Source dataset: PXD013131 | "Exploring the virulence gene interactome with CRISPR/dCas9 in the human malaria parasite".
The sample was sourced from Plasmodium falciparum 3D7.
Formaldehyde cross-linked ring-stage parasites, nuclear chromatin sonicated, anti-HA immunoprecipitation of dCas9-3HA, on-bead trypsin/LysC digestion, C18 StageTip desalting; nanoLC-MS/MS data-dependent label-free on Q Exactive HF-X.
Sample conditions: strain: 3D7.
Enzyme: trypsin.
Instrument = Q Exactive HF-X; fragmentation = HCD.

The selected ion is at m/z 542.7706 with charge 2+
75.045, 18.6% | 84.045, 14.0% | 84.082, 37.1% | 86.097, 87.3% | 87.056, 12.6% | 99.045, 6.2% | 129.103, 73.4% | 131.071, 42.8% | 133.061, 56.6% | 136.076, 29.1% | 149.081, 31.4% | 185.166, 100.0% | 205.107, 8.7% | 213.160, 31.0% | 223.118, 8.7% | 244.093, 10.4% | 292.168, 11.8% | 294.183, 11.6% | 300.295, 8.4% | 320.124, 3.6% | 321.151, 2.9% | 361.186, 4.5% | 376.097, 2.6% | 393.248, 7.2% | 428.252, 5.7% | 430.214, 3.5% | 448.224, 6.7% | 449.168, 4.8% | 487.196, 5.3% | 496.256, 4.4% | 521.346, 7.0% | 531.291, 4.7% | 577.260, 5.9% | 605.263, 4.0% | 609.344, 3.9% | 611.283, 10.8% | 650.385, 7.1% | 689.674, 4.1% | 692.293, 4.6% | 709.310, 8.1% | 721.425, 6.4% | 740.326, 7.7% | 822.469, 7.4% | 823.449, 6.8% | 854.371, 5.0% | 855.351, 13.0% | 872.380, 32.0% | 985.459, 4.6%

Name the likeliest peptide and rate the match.
VLYKGFDEN
Confidence: secure, 98%

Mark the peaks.
84.045 is E-H2O immonium, 84.082 is K-NH3 immonium, 86.097 is L/I immonium, 87.056 is N immonium, 133.061 is y1, 136.076 is Y immonium, 185.166 is a2, 213.160 is b2, 244.093 is y2-H2O, 292.168 is int(YK), 320.124 is int(GFD), 448.224 is int(KGFD), 449.168 is int(GFDE), 496.256 is int(YKGF), 692.293 is y6-NH3, 709.310 is y6, 823.449 is b7, 854.371 is y7-H2O, 855.351 is y7-NH3, 872.380 is y7, 985.459 is y8

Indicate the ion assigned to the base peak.
The peak at m/z 185.166 belongs to a2, i.e. the first 2 residues (VL), charge 1+, minus CO.

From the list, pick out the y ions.
y1, y6, y7 and y8.

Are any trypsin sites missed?
Uncut after K4; total 1.